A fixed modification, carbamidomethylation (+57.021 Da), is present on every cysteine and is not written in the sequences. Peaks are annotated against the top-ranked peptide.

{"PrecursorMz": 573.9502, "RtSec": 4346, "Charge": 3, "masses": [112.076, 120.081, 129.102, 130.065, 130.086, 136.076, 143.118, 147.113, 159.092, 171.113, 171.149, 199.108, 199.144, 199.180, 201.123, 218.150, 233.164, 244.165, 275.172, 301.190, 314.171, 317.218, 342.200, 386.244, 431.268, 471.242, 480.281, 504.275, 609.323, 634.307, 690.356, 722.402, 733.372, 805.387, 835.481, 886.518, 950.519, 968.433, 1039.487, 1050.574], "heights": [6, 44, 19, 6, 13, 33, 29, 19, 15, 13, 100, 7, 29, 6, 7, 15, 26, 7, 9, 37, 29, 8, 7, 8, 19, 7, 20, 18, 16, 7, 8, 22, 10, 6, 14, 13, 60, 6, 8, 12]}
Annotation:
y1	147.113
y2	275.172
y4	504.275
y5	690.356
y6	805.387
y7	968.433
y8	1039.487
b2	171.113
y1-18	129.102
y1-17	130.086
a2	143.118
imm(Y)	136.076
imm(W)	159.092
Hits:
  GINPEGIAYDWTQQK, probability 99%
Modified residues: none
Chemical formula: C77H114N20O25
Calculated mass: 1718.8264 Da
Protein match: Megalin, isoform A (mgl, A8JTM7)
Location: 2590-2604
Precursor neutral mass: 1718.829 Da

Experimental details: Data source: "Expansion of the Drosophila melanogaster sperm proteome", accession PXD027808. The specimen is from Drosophila melanogaster. enzyme=trypsin. Instrument of acquisition: Q Exactive.